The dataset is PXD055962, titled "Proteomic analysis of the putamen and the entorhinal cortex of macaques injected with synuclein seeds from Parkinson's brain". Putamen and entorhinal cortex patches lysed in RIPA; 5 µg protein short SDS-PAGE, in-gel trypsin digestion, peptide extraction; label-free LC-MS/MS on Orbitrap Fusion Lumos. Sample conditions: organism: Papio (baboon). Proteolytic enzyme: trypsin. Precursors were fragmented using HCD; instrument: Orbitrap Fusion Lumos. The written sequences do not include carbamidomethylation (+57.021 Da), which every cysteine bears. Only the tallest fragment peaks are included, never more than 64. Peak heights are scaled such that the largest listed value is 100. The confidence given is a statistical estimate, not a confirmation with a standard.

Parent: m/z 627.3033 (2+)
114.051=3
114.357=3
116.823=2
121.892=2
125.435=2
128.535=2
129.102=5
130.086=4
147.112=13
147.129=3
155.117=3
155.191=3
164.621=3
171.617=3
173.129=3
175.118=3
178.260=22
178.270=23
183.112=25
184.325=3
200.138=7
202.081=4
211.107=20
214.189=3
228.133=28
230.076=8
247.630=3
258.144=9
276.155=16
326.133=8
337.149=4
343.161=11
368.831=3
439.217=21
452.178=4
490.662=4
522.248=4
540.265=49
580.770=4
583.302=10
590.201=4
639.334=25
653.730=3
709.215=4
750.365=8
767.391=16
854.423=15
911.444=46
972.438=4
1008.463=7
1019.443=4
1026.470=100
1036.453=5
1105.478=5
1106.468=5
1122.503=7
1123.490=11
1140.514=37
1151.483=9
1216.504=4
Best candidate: LNDGSQVTYEK
Probability: 99%
Other contenders: none
Formula: C53H84N14O21
Error: -1.2 ppm
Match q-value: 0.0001
Order taken from the database: none
Explained peaks: 129.102 (y(1)-H2O); 130.086 (y(1)-NH3); 147.112 (y(1)); 200.138 (a(2)); 202.081 (int. ND-CO); 211.107 (b(2)-NH3); 228.133 (b(2)); 230.076 (int. ND); 258.144 (y(2)-H2O); 276.155 (y(2)); 326.133 (b(3)-NH3); 343.161 (b(3)); 439.217 (y(3)); 540.265 (y(4)); 639.334 (y(5)); 750.365 (y(6)-NH3); 767.391 (y(6)); 854.423 (y(7)); 911.444 (y(8)); 1008.463 (y(9)-H2O); 1026.470 (y(9)); 1122.503 (y(10)-H2O); 1123.490 (y(10)-NH3); 1140.514 (y(10))